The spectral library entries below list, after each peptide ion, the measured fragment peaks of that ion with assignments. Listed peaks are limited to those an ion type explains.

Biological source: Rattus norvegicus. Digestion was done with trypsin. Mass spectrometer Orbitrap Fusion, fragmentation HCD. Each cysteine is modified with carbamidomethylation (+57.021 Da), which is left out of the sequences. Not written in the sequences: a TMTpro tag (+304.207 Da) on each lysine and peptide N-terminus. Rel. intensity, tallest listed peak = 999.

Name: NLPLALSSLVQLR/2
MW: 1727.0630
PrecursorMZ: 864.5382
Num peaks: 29
158.092 67 y(1)-NH3
175.119 315 y(1)
183.149 102 internal-LP-CO
211.144 86 internal-LP
228.134 55 internal-VQ
271.177 69 y(2)-NH3
282.181 95 internal-PLA
288.203 67 y(2)
305.215 240 tag ion
391.262 99 a(1)
416.262 49 y(3)
419.258 979 b(1)
504.347 365 a(2)
532.342 624 b(2)
715.447 71 y(6)
742.479 99 b(4)
802.478 121 y(7)
813.516 158 b(5)
855.530 46 p-H2O^2
856.028 107 p-NH3^2
915.562 128 y(8)
926.598 79 b(6)
986.600 155 y(9)
1082.652 73 b(8)-H2O
1099.684 66 y(10)
1100.667 51 b(8)
1178.727 61 y(11)-H2O
1196.736 999 y(11)
1309.820 182 y(12)
Conf.: 99%

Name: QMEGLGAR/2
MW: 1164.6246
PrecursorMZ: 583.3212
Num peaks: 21
158.092 378 y(1)-NH3
175.119 955 y(1)
229.130 107 y(2)-NH3
246.156 70 y(2)
286.151 267 y(3)-NH3
303.178 125 y(3)
305.215 207 tag ion
318.112 130 internal-MEG
405.278 95 a(1)
433.273 423 b(1)
456.257 130 y(5)-NH3
473.283 999 y(5)
564.314 205 b(2)
574.316 86 p-H2O^2
602.326 118 y(6)
693.356 179 b(3)
733.365 156 y(7)
750.378 449 b(4)
835.468 107 a(5)
863.463 121 b(5)
920.484 158 b(6)
Conf.: 99%

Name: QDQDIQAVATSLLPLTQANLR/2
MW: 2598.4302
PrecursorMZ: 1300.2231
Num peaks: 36
175.119 292 y(1)
305.215 300 tag ion
312.191 63 internal-PLT
402.246 54 y(3)
405.278 100 a(1)
433.274 387 b(1)
440.250 61 internal-PLTQ
473.283 67 y(4)
548.300 614 b(2)
601.342 123 y(5)
625.331 66 internal-PLTQAN
676.359 181 b(3)
702.389 118 y(6)
791.386 999 b(4)
904.470 313 b(5)
912.526 732 y(8)
1004.533 67 a(6)
1025.610 201 y(9)
1032.529 389 b(6)
1103.565 302 b(7)
1202.634 167 b(8)
1225.727 113 y(11)
1226.730 133 y(11) iso1
1273.669 110 b(9)
1291.719 60 p-NH3^2
1292.214 152 p-NH3^2 iso1
1326.770 102 y(12)
1327.777 126 y(12) iso1
1374.722 56 b(10)
1397.811 192 y(13)
1398.814 278 y(13) iso1
1496.885 81 y(14)
1567.918 83 y(15)
1568.920 132 y(15) iso1
1695.973 78 y(16)
1696.974 94 y(16) iso1
Conf.: 99%

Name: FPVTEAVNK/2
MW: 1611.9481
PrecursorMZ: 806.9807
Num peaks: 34
169.134 43 internal-PV-CO
197.128 36 internal-PV
231.098 22 internal-TE
280.166 27 internal-PVT-H2O
298.176 41 internal-PVT
302.135 44 internal-TEA
305.215 371 tag ion
401.204 22 internal-VTEA
424.288 437 a(1)
427.219 56 internal-PVTE
451.320 267 y(1)
452.283 999 b(1)
498.256 119 internal-PVTEA
548.336 18 y(2)-NH3
549.336 52 b(2)
565.363 322 y(2)
597.325 43 internal-PVTEAV
620.409 40 a(3)
648.405 134 b(3)
664.432 138 y(3)
735.469 141 y(4)
749.453 46 b(4)
798.469 23 p-NH3^2
850.501 16 a(5)
864.511 83 y(5)
878.495 90 b(5)
949.532 120 b(6)
965.559 131 y(6)
1020.605 21 a(7)
1048.600 82 b(7)
1064.627 19 y(7)
1143.672 19 y(8)-H2O
1144.659 32 y(8)-NH3
1161.681 321 y(8)
Conf.: 99%